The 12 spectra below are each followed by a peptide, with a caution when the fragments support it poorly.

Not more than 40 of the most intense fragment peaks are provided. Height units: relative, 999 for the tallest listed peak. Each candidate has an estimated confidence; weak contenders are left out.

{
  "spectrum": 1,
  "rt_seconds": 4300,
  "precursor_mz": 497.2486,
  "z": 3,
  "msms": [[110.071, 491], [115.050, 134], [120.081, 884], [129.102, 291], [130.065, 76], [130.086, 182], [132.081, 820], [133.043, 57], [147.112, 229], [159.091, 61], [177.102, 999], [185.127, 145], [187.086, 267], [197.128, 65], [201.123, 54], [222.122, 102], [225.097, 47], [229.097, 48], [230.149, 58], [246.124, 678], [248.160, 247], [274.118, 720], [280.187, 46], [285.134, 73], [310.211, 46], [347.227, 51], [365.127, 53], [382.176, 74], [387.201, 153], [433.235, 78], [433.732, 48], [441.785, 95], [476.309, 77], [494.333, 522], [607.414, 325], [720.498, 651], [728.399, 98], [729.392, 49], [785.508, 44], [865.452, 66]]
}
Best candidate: (cam)-FC(cam)LFHSFFVTK [medium]
Ion assignments:
  110.071 imm(H)
  120.081 imm(F)
  129.102 y1-H2O
  130.086 y1-NH3
  133.043 imm(C(cam))
  147.112 y1
  177.102 a1
  230.149 y2-H2O
  248.160 y2
  347.227 y3
  365.127 b2
  382.176 SFF internal
  433.235 y7^2+
  728.399 y6
  865.452 y7

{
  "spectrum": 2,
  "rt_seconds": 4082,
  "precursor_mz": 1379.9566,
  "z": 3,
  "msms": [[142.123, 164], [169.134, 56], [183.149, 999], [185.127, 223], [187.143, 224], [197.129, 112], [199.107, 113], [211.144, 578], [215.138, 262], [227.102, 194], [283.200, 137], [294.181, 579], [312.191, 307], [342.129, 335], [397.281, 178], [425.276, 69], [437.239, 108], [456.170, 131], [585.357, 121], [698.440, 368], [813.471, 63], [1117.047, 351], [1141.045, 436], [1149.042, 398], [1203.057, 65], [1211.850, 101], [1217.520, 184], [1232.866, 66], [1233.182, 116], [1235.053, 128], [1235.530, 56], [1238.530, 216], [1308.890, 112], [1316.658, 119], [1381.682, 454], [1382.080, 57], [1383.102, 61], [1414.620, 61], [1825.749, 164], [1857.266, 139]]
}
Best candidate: LTPLPEDNSMNVDQDGDPSDR(+10)M(ox)EVQEQEEDISSLIR(+10) [medium]; or LTPLPEDNSM(ox)NVDQDGDPSDR(+10)MEVQEQEEDISSLIR(+10) [very low]
Ion assignments, assuming the first:
  185.127 y1
  187.143 a2
  197.129 b2-H2O
  215.138 b2
  294.181 b3-H2O
  312.191 b3
  342.129 PED internal
  397.281 a4
  425.276 b4
  437.239 PLPE internal
  456.170 PEDN internal
  585.357 y5
  698.440 y6
  813.471 y7
  1117.047 y19-CH4SO^2+
  1149.042 y19^2+
  1235.053 y21^2+

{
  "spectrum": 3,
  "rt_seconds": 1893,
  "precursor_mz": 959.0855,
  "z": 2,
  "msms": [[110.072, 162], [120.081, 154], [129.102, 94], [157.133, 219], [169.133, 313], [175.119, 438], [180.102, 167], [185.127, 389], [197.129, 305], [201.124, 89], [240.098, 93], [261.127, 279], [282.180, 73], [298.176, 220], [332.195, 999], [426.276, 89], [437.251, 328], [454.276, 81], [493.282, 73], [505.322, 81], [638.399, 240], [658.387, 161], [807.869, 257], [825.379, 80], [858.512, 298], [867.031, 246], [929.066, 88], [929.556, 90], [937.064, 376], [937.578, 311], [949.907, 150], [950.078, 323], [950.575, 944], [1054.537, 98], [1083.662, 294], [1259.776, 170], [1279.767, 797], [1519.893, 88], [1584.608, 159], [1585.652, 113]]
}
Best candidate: AIPVTRPVPVTKPVTVSR [fairly high]
Cleavages seen: 6 of 17
Ion assignments:
  157.133 a2
  169.133 PV-CO internal
  175.119 y1
  185.127 b2
  197.129 PV internal
  201.124 VT internal
  282.180 b3
  298.176 PVT internal
  454.276 PVTR internal
  638.399 b6
  658.387 y6
  858.512 y16-NH3^2+
  867.031 y16^2+
  950.078 parent-H2O^2+
  950.575 parent-NH3^2+
  1083.662 y10
  1259.776 b12
  1279.767 y12
  1519.893 y14-NH3

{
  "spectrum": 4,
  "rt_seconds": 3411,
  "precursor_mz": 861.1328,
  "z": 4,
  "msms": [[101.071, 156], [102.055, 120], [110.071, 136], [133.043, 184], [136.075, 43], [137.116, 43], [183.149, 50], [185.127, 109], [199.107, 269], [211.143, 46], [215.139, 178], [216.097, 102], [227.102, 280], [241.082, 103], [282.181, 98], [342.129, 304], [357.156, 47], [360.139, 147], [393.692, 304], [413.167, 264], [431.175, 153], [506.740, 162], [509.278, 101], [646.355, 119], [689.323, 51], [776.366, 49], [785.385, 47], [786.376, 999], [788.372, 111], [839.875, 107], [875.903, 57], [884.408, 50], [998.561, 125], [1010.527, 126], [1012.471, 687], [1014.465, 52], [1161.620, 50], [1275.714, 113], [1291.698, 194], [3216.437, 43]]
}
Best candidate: ELC(cam)DDEK(+8)EFIHFPVC(cam)EGTSQPEPSC(cam)SAVR(+10) [low]
Ion assignments:
  101.071 imm(Q)
  102.055 a1
  110.071 imm(H)
  133.043 imm(C(cam))
  185.127 y1
  199.107 PE-CO internal
  215.139 a2
  216.097 SQ internal
  227.102 PE internal
  357.156 PVC(cam) internal
  393.692 y7^2+
  506.740 y9^2+
  689.323 y6
  786.376 y7
  884.408 b14^2+
  1012.471 y9

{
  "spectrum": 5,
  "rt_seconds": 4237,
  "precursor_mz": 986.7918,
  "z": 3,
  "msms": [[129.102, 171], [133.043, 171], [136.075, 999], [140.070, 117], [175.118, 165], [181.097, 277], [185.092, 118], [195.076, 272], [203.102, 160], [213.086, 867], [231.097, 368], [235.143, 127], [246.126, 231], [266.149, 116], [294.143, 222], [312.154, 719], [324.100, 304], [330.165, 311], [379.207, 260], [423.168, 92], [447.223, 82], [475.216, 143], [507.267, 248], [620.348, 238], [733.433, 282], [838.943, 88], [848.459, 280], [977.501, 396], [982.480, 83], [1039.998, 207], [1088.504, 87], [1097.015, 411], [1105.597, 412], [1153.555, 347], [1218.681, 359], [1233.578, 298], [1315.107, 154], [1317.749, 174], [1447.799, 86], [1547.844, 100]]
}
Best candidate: ETVYC(cam)LNDD(cam)DETEVLKEDIIQGFR [very low]; or ETVYC(cam)LNDDD(cam)ETEVLKEDIIQGFR [very low]
Ion assignments, assuming the first:
  133.043 imm(C(cam))
  136.075 imm(Y)
  175.118 y1
  203.102 a2
  213.086 b2-H2O
  231.097 b2
  312.154 b3-H2O
  324.100 YC(cam) internal
  330.165 b3
  379.207 y3
  423.168 VYC(cam) internal
  475.216 b4-H2O
  507.267 y4
  620.348 y5
  733.433 y6
  838.943 y14^2+
  848.459 y7
  977.501 y8
  982.480 y16^2+
  1039.998 y17^2+
  1088.504 y18-NH3^2+
  1097.015 y18^2+
  1105.597 y9
  1153.555 y19^2+
  1218.681 y10
  1233.578 y20^2+
  1315.107 y21^2+
  1317.749 y11
  1547.844 y13

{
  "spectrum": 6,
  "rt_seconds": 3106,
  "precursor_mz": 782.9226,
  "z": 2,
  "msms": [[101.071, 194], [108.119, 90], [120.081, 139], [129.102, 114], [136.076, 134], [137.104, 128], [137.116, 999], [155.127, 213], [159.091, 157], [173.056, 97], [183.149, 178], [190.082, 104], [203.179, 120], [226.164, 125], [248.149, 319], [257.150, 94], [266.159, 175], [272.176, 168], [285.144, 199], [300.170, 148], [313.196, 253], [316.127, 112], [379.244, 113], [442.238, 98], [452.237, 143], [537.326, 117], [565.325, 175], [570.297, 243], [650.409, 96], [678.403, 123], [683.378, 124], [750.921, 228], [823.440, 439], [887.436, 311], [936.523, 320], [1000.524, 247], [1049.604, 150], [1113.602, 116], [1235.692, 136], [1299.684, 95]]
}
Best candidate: K(+8)EWLLGM(ox)LGAESAK(+8) [high]
Cleavages seen: 10 of 13
Ion assignments:
  137.116 y1-H2O
  155.127 y1
  159.091 imm(W)
  226.164 y2
  248.149 b2-H2O
  266.159 b2
  313.196 y3
  442.238 y4
  452.237 b3
  537.326 a4
  565.325 b4
  570.297 y6
  650.409 a5
  678.403 b5
  683.378 y7
  750.921 parent-CH4SO^2+
  823.440 y9-CH4SO
  887.436 y9
  936.523 y10-CH4SO
  1000.524 y10
  1049.604 y11-CH4SO
  1113.602 y11
  1235.692 y12-CH4SO
  1299.684 y12

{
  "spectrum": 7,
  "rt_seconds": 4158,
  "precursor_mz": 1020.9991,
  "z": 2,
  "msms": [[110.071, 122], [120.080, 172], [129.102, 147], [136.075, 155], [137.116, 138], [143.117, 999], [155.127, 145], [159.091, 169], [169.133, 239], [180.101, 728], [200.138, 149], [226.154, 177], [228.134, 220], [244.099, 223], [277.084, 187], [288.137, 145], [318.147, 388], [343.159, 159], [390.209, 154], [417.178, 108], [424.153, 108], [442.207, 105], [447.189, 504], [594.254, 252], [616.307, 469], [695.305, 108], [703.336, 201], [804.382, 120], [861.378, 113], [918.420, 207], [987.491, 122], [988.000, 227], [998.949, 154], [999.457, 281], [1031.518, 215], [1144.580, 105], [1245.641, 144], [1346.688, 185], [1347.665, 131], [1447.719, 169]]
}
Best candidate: (cam)-IM(ox)EFTTTLLNTSPEGWK [fairly high]
Cleavages seen: 12 of 16
Ion assignments:
  120.080 imm(F)
  129.102 y1-H2O
  143.117 a1
  159.091 imm(W)
  200.138 LN-CO internal
  228.134 LN internal
  277.084 M(ox)E internal
  318.147 b2
  390.209 y3
  424.153 M(ox)EF internal
  447.189 b3
  594.254 b4
  616.307 y5
  695.305 b5
  703.336 y6
  804.382 y7
  918.420 y8
  1031.518 y9
  1144.580 y10
  1245.641 y11
  1346.688 y12
  1447.719 y13

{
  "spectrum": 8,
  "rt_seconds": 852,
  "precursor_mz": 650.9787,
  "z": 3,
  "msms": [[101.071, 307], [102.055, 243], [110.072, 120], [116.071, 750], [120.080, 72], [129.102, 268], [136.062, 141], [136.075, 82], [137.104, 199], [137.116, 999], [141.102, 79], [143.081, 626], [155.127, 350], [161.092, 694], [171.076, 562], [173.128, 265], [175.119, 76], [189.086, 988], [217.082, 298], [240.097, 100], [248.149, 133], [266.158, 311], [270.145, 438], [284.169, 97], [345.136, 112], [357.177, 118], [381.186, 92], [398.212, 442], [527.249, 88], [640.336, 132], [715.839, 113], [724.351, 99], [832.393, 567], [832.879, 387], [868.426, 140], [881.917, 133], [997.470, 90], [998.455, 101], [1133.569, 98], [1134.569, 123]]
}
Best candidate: STVSEQADK(+8)ENNLENEK(+8) [high]
Cleavages seen: 11 of 16
Ion assignments:
  101.071 imm(Q)
  102.055 imm(E)
  137.116 y1-H2O
  155.127 y1
  161.092 a2
  171.076 b2-H2O
  189.086 b2
  217.082 SE internal
  266.158 y2-H2O
  270.145 b3-H2O
  284.169 y2
  357.177 b4-H2O
  381.186 y3-NH3
  398.212 y3
  527.249 y4
  640.336 y5
  715.839 y12-NH3^2+
  724.351 y12^2+
  832.393 y14^2+
  868.426 y7
  881.917 y15^2+
  997.470 y8
  1133.569 y9
  1134.569 y9 isotope

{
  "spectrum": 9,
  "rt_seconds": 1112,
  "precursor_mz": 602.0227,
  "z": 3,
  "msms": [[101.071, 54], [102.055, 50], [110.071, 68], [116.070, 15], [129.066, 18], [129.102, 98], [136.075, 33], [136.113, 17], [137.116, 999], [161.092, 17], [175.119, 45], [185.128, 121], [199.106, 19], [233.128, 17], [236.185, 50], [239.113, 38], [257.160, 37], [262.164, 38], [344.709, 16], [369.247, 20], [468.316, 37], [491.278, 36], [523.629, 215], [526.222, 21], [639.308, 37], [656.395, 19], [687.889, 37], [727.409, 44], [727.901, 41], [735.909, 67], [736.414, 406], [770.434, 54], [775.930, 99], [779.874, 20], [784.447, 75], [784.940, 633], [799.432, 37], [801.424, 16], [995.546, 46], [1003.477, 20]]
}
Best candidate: VK(+8)PPVR(+10)NPQNSTVLAR(+10) [high]
Cleavages seen: 9 of 15
Ion assignments:
  101.071 imm(Q)
  185.128 y1
  236.185 b2
  369.247 y3
  468.316 y4
  491.278 y13^3+
  523.629 y14^3+
  656.395 y6
  687.889 y12^2+
  727.409 y13-H2O^2+
  727.901 y13-NH3^2+
  736.414 y13^2+
  770.434 y7
  775.930 y14-H2O^2+
  784.940 y14^2+
  995.546 y9

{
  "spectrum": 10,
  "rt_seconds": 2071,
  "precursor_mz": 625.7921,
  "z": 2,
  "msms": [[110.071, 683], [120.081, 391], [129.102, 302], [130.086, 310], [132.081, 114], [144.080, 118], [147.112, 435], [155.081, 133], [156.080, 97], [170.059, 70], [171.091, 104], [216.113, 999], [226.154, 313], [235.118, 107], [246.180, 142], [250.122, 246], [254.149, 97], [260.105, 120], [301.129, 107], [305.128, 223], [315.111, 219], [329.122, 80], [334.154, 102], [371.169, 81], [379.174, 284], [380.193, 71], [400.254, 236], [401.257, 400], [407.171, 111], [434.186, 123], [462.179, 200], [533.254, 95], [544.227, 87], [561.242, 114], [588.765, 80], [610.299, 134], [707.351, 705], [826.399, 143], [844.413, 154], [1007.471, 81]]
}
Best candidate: (cam)-WYHPGC(cam)FVK [fairly high]
Cleavages seen: 6 of 8
Ion assignments:
  110.071 imm(H)
  120.081 imm(F)
  129.102 y1-H2O
  130.086 y1-NH3
  147.112 y1
  155.081 PG internal
  216.113 a1
  235.118 HP internal
  246.180 y2
  301.129 YH internal
  315.111 PGC(cam) internal
  379.174 a2
  407.171 b2
  462.179 PGC(cam)F internal
  544.227 b3
  610.299 y5
  707.351 y6
  844.413 y7
  1007.471 y8

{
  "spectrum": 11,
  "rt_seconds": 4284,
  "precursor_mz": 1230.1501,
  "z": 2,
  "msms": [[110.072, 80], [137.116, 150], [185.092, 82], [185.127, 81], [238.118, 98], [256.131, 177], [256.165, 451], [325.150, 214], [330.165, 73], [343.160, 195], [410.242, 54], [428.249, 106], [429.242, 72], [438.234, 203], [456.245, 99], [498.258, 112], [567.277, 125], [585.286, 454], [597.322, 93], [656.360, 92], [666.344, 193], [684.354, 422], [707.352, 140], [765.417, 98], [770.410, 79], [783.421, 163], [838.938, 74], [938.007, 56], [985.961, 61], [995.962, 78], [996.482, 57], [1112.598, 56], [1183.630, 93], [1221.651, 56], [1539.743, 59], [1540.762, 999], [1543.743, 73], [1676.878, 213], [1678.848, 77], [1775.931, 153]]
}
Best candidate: SPASIEVVK(+8)PMEAASAILSQADAR(+10) [high]
Cleavages seen: 13 of 23
Ion assignments:
  185.092 b2
  185.127 y1
  238.118 b3-H2O
  256.131 b3
  256.165 y2
  325.150 b4-H2O
  330.165 SIE internal
  343.160 b4
  428.249 a5
  438.234 b5-H2O
  456.245 b5
  498.258 PASIE internal
  567.277 b6-H2O
  585.286 b6
  597.322 PASIEV internal
  656.360 a7
  666.344 b7-H2O
  684.354 b7
  765.417 b8-H2O
  770.410 y7
  783.421 b8
  838.938 y16^2+
  938.007 y18^2+
  1112.598 y11
  1183.630 y12
  1221.651 parent-NH3^2+
  1540.762 y15
  1676.878 y16
  1775.931 y17

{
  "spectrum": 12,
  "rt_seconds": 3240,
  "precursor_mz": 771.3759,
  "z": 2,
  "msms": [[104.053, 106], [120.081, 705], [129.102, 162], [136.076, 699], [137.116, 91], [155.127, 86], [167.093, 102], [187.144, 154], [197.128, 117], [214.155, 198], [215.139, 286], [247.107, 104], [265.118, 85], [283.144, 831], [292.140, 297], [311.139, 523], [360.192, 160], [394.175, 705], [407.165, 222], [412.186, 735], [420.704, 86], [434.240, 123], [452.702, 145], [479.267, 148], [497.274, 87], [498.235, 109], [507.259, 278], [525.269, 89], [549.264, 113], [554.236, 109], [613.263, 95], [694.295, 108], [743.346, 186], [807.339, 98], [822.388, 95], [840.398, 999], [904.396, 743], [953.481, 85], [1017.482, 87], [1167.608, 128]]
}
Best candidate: FYTLIPH(cam)DFGM(ox)K [medium]
Ion assignments:
  104.053 imm(M)
  120.081 imm(F)
  129.102 y1-H2O
  136.076 imm(Y)
  187.144 TL-CO internal
  197.128 TL-H2O internal
  215.139 TL internal
  247.107 YT-H2O internal
  265.118 YT internal
  283.144 a2
  292.140 PH(cam) internal
  311.139 b2
  394.175 b3-H2O
  407.165 PH(cam)D internal
  412.186 b3
  420.704 y7-CH4SO^2+
  434.240 y4-CH4SO
  452.702 y7^2+
  497.274 a4
  498.235 y4
  507.259 b4-H2O
  525.269 b4
  549.264 y5-CH4SO
  554.236 PH(cam)DF internal
  613.263 y5
  743.346 y6-CH4SO
  807.339 y6
  840.398 y7-CH4SO
  904.396 y7
  953.481 y8-CH4SO
  1017.482 y8
  1167.608 y10-CH4SO

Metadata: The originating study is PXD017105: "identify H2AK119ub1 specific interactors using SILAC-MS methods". Source species: Homo sapiens. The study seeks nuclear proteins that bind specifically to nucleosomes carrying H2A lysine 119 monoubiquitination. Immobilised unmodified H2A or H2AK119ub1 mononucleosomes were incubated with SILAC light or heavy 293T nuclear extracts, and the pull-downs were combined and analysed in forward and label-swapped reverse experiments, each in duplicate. The sample: strain: HEK293T; material: nuclear extract pull-down; extract: mononucleosome pull-down, in-gel digest; bait: H2AK119ub1 mononucleosome and unmodified H2A mononucleosome mixed. The peptides come from proteins digested with trypsin. These are HCD spectra acquired on Q Exactive.